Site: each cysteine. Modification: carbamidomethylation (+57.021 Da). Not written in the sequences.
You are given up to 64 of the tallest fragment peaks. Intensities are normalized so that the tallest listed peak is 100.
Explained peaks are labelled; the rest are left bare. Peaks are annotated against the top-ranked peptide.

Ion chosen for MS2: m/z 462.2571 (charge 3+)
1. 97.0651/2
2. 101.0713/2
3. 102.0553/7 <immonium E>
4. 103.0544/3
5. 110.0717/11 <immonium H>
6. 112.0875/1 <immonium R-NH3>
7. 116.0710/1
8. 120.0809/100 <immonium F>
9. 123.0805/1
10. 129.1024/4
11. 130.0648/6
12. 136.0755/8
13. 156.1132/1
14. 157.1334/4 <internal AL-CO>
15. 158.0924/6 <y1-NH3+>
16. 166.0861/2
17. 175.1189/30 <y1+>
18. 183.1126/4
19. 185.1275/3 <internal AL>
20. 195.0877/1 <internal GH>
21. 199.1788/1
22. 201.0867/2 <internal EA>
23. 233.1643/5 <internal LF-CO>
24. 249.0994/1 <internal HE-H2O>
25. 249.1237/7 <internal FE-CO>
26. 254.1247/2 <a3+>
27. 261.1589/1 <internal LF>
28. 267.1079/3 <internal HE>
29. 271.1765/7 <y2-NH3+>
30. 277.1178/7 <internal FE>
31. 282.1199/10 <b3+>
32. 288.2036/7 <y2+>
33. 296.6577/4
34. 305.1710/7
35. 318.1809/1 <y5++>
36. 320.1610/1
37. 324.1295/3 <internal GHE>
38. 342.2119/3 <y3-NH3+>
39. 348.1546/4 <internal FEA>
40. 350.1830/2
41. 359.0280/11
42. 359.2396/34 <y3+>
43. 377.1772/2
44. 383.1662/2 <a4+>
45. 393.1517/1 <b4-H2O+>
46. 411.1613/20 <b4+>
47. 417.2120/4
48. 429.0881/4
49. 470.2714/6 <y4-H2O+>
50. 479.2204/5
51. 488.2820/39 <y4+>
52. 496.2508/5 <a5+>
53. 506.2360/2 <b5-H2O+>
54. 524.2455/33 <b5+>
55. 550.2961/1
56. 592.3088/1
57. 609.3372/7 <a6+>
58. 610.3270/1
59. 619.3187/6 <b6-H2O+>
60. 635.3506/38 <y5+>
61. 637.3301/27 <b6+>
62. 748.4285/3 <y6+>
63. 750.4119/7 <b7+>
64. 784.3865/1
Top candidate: SGHELLLFEALR (confidence 99%)
Mods: none | Chemical formula: C63H101N17O18 | Calculated monoisotopic mass: 1383.7510 Da | Bonds covered: 9 of 11 | Precursor neutral mass: 1383.749 Da

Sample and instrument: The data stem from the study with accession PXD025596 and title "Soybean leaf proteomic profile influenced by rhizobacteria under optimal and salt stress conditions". organism=Glycine max. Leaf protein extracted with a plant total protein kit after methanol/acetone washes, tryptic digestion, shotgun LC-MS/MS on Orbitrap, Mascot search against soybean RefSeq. Experimental condition: material: leaf; setting: growth chamber, vermiculite; time: 28 days after planting. Protease for the digest: trypsin. Data were collected on Q Exactive HF.